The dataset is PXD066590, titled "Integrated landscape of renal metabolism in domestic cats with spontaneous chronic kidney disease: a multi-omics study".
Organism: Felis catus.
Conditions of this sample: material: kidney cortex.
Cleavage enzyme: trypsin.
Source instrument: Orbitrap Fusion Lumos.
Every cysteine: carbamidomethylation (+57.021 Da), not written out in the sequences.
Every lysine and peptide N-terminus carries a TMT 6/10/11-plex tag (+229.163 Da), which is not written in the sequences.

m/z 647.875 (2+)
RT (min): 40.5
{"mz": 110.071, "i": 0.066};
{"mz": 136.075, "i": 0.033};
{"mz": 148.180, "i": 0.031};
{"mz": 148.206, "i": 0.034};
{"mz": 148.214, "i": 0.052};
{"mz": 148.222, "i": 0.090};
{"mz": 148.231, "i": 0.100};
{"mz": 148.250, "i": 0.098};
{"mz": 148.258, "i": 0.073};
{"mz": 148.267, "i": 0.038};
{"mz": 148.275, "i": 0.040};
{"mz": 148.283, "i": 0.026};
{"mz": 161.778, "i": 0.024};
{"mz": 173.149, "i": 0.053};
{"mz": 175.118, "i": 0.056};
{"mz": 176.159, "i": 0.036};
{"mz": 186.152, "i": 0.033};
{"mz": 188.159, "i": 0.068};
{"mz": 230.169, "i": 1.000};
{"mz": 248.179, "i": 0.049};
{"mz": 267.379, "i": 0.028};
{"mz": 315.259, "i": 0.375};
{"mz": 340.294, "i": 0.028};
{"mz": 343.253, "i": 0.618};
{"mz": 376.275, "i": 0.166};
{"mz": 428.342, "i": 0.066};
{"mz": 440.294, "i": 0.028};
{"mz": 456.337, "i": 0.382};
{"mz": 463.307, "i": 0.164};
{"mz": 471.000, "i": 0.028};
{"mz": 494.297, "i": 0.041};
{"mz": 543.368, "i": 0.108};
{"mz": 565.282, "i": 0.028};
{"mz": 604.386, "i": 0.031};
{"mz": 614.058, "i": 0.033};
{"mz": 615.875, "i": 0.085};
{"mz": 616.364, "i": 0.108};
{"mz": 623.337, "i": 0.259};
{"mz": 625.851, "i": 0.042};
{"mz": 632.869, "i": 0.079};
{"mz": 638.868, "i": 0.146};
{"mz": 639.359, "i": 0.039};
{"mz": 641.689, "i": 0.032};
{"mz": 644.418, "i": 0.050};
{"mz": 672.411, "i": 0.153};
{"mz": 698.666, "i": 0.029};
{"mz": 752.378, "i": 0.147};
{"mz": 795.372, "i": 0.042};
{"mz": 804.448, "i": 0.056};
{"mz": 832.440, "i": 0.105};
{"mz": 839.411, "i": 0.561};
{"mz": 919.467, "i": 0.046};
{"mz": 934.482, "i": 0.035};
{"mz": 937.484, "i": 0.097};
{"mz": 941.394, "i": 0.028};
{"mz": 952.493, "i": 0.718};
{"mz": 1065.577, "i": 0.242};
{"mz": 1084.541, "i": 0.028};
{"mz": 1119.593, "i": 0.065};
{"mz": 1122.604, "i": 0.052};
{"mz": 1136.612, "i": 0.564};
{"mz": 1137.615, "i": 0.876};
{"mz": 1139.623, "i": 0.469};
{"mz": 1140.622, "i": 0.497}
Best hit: IISECSK
Probability correct: 99%
Mods: only the fixed ones
Monoisotopic mass: 1293.7368 Da
Explained intensity: 53%
Backbone bonds with an ion: 6 of 6
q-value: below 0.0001
Taxon: Felis catus
Neutral mass: 1293.735 Da
Stretches of unproven order: none
Marked peaks: tag ion = 230.169, y(6) = 952.493, b(1) = 343.253, y(5) = 839.411, b(2) = 456.337, a(1) = 315.259, y(3) = 623.337, y(1) = 376.275, y(2) = 463.307, b(4) = 672.411, y(4) = 752.378, prec-H2O^2 = 638.868, b(3) = 543.368, b(5) = 832.440, a(2) = 428.342, a(5) = 804.448, a(4) = 644.418, b(6) = 919.467, prec-NH3^2 = 639.359, y(6)-H2O = 934.482